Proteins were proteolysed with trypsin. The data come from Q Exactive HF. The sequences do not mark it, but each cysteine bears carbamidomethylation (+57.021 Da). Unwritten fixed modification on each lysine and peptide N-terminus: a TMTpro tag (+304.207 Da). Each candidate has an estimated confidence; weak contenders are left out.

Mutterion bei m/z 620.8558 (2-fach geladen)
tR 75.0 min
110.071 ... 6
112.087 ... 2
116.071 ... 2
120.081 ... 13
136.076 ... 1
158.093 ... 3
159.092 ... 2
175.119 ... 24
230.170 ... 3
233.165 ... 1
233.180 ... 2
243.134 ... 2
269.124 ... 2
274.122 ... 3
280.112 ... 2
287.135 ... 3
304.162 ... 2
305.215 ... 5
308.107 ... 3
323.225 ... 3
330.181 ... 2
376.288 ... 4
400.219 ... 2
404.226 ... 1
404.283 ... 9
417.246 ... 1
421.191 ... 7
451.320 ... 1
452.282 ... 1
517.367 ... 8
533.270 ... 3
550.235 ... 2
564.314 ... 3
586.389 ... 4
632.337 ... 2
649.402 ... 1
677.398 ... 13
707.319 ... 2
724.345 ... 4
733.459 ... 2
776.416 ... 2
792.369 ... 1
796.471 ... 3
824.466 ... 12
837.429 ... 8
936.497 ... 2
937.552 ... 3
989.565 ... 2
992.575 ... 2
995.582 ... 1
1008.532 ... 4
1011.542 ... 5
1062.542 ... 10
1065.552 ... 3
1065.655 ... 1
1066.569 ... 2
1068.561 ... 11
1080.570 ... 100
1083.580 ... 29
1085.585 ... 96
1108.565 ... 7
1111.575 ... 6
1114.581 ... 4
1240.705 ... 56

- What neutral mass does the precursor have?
  1239.697 Da, which is the difference m/z − 1.00728 multiplied by 2.

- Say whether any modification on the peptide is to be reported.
  No reportable modification.

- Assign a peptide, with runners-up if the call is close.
  VICFIER (prob. 99%)

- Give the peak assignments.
  m/z 112.087: imm(R-NH3)
m/z 120.081: imm(F)
m/z 158.093: y1-NH3
m/z 175.119: y1
m/z 287.135: y2-NH3
m/z 304.162: y2
m/z 305.215: tag ion
m/z 376.288: a1
m/z 400.219: y3-NH3
m/z 404.283: b1
m/z 417.246: y3
m/z 421.191: int. ICF
m/z 517.367: b2
m/z 550.235: int. CFIE
m/z 564.314: y4
m/z 649.402: a3
m/z 677.398: b3
m/z 707.319: y5-NH3
m/z 724.345: y5
m/z 796.471: a4
m/z 824.466: b4
m/z 837.429: y6
m/z 937.552: b5
m/z 1240.705: parent

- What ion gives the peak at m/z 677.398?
  Ion: b3. m/z: 677.398. Corresponds to the first 3 residues (VIC), charge 1+.

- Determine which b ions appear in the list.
  b1, b2, b3, b4 and b5.